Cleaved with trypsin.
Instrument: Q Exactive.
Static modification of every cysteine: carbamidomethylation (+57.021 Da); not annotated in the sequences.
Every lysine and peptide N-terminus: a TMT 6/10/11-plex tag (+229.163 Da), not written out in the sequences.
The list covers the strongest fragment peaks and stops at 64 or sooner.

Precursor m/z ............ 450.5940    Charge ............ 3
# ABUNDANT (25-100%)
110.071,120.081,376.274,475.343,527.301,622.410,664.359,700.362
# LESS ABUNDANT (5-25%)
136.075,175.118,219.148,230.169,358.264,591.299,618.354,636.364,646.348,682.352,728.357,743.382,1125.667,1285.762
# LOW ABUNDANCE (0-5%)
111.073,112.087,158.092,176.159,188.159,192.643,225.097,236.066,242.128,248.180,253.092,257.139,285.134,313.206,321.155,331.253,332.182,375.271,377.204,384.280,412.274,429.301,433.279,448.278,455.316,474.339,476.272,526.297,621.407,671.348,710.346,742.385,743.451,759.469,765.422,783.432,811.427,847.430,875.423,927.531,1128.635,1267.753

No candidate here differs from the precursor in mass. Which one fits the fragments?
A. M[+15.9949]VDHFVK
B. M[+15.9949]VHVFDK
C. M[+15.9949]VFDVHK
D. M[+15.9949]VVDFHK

A
Matched b and y ions per candidate: 9 for A, 3 for B, 3 for C and 3 for D.

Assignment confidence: near certain
Explained peaks:
  376.274 y1
  475.343 y2
  622.410 y3
  759.469 y4
  377.204 b1
  476.272 b2
  591.299 b3
  728.357 b4
  875.423 b5
  358.264 y1-H2O
  412.274 b2-CH4SO
  527.301 b3-CH4SO
  664.359 b4-CH4SO
  710.346 b4-H2O
  811.427 b5-CH4SO
  448.278 a2
  700.362 a4
  847.430 a5
  225.097 int DH-CO
  253.092 int DH
  257.139 int HF-CO
  285.134 int HF
  110.071 imm H
  120.081 imm F
  230.169 cleaved tag
  111.073 imm H 13C